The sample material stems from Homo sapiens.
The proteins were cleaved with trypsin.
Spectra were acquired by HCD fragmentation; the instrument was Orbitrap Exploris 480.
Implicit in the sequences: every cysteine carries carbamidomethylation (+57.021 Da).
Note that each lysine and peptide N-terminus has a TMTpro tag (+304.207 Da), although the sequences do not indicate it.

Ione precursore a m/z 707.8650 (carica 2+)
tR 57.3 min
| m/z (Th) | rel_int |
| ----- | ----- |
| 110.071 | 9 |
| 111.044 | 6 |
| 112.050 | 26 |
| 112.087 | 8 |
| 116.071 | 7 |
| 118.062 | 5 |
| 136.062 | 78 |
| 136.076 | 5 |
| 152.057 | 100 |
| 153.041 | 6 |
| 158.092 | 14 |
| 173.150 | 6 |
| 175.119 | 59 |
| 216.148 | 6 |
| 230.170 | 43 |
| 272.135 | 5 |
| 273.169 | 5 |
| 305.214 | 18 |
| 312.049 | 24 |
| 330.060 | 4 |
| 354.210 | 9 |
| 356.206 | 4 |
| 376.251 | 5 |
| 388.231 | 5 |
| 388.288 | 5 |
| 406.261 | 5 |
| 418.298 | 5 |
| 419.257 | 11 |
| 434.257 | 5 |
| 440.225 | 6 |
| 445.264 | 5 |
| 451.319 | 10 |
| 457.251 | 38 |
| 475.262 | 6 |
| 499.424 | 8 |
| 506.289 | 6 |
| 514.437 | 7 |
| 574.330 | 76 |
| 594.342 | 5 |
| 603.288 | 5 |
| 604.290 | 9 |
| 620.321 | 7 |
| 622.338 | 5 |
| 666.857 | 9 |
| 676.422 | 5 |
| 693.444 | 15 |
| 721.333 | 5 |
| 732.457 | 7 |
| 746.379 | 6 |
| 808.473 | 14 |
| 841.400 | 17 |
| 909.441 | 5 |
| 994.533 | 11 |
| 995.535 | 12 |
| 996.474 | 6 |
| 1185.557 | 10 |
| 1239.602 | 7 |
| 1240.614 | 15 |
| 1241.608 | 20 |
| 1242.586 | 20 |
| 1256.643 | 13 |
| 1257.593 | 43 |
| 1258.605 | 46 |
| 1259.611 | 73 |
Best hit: NSYGDVSGGVR (prob. 0.99)
Monoisotopic mass: 1413.7173 Da; Precursor error: -1.3 ppm; Bond coverage: 7 of 10; Organism: Homo sapiens; Peptide ends: one end was not made by the enzyme; Order not fixed by the main ion series: G4-D5, G8-V10
Annotation:
immonium R-17: 112.087
immonium Y: 136.076
y1-17: 158.092
y1: 175.119
tag ion: 305.214
y4: 388.231
b1: 419.257
y5-18: 457.251
y5: 475.262
b2: 506.289
y6: 574.330
y8: 746.379
b5: 841.400
y9: 909.441
y10: 996.474
b10: 1240.614
b10 isotope: 1241.608